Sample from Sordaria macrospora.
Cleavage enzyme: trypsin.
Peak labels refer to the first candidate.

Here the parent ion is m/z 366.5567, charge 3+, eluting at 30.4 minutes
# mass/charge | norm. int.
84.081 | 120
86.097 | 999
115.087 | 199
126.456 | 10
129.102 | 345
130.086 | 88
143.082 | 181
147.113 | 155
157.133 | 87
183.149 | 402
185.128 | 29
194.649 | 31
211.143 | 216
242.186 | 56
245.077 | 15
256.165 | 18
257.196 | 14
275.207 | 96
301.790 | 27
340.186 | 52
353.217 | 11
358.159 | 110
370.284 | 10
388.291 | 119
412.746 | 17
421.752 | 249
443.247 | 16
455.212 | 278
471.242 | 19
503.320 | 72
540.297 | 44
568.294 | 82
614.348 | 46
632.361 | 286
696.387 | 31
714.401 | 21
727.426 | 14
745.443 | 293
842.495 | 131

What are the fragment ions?
147.113 y1 +K, 275.207 y2 +K, 388.291 y3 +I, 194.649 y3++, 503.320 y4 +D, 632.361 y5 +E, 745.443 y6 +L, 842.495 y7 +P, 421.752 y7++, 143.082 b2 +AA, 256.165 b3 +I, 353.217 b4 +P, 129.102 y1-H2O, 130.086 y1-NH3, 257.196 y2-H2O, 370.284 y3-H2O, 614.348 y5-H2O, 727.426 y6-H2O, 412.746 y7-H2O++, 115.087 a2, 157.133 internal-AI-CO, 183.149 internal-IP-CO, 185.128 internal-AI, 211.143 internal-IP, 242.186 internal-IK, 245.077 internal-ED, 340.186 internal-PLE, 358.159 internal-LED, 455.212 internal-PLED, 471.242 internal-LEDI, 568.294 internal-PLEDI, 696.387 internal-PLEDIK, 84.081 imm K-NH3, 86.097 imm L/I

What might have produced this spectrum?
{"AAIPLEDIKK": "secure, 99%"}

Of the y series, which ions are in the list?
y1, y2, y3, y4, y5, y6 and y7.

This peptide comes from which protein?
Alanine--tRNA ligase (ALA1, A0A8S8ZG11), residues 780 to 789.

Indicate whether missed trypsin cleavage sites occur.
Cleavage did not occur after K9; the total is 1.

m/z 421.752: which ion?
You are looking at y7++ at m/z 421.752, which corresponds to the last 7 residues (PLEDIKK), charge 2+.